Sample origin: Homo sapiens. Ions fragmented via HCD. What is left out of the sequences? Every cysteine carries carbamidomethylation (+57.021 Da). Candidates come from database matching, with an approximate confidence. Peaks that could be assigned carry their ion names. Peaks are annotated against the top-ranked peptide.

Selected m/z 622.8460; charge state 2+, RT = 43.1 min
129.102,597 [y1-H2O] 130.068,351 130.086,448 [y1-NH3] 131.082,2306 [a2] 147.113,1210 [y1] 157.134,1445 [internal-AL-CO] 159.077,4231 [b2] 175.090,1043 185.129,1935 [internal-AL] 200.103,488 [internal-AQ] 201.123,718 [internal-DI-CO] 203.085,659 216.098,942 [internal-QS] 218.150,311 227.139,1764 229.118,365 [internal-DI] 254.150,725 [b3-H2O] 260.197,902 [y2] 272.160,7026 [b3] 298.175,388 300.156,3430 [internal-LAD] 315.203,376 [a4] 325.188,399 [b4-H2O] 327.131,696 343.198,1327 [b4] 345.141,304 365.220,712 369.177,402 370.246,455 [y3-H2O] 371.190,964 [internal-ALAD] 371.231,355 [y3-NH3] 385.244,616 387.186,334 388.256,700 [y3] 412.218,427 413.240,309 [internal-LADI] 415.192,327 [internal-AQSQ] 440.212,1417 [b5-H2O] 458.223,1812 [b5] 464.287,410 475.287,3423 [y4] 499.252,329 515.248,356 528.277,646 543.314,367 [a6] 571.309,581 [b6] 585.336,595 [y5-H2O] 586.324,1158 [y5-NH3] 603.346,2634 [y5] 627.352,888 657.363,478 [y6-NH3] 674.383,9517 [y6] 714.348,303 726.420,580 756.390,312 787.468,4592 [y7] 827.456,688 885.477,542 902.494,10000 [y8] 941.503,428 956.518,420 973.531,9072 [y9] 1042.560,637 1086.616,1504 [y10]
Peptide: SALADIAQSQLK [0.99]
Modifications: none; Formula: C53H93N15O19; Monoisotopic mass: 1243.6772 Da; Precursor mass error: +0.2 ppm; Bonds covered: 10 of 11; Protein match: Mediator of RNA polymerase II transcription subunit 21 (MED21, Q13503); Organism: Homo sapiens; Order not fixed by the main ion series: S1-A2